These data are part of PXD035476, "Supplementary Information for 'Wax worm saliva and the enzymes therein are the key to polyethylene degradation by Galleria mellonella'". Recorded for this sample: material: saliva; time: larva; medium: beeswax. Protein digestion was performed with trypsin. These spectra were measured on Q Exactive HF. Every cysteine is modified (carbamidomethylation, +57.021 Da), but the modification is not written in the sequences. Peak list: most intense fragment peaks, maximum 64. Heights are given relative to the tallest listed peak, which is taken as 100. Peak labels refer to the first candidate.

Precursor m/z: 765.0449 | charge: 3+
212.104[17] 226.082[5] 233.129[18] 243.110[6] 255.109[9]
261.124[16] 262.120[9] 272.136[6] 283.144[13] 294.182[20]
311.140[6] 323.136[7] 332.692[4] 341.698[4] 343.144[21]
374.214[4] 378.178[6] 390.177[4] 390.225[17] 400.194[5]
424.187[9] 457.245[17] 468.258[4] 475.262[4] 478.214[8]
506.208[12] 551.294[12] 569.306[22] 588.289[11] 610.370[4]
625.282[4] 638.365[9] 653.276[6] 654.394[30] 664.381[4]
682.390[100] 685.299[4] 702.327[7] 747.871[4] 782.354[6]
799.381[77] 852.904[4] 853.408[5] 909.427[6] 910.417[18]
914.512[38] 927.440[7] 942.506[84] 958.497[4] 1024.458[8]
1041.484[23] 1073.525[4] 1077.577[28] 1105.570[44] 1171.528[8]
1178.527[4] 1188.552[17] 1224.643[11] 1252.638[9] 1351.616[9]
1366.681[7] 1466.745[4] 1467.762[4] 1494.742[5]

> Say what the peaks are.
294.182: y_2 +FK | 457.245: y_3 +Y | 588.289: y_4 +M | 702.327: y_5 +N | 799.381: y_6 +P | 400.194: y_6(2+) | 927.440: y_7 +Q | 1041.484: y_8 +N | 1188.552: y_9 +F | 1351.616: y_10 +Y | 272.136: b_2 +DR | 468.258: b_4 +PV | 569.306: b_5 +T | 682.390: b_6 +L | 341.698: b_6(2+) | 390.225: b_7(2+) +P | 942.506: b_8 +Y | 1105.570: b_9 +Y | 1252.638: b_10 +F | 1366.681: b_11 +N | 1494.742: b_12 +Q | 747.871: b_12(2+) | 685.299: y_5-NH3 | 782.354: y_6-NH3 | 910.417: y_7-NH3 | 1024.458: y_8-NH3 | 1171.528: y_9-NH3 | 255.109: b_2-NH3 | 551.294: b_5-H2O | 664.381: b_6-H2O | 332.692: b_6-H2O(2+) | 654.394: a_6 | 914.512: a_8 | 1077.577: a_9 | 1224.643: a_10 | 1466.745: a_12 | 212.104: internal-PN | 233.129: internal-PY-CO | 243.110: internal-NQ | 261.124: internal-PY | 262.120: internal-FN | 283.144: internal-YF-CO | 311.140: internal-YF | 343.144: internal-PNM | 390.177: internal-FNQ | 424.187: internal-PYY | 506.208: internal-PNMY | 653.276: internal-PNMYF

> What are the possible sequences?
#1 DRPVTLPYYFNQPNMYFK, probability 99%

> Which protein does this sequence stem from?
Arylphorin (LOC113516268, Q24995), residues 659 to 676.

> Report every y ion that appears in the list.
y2, y3, y4, y5, y6, y7, y8, y9 and y10.

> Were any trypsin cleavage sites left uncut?
Missed cleavages: none.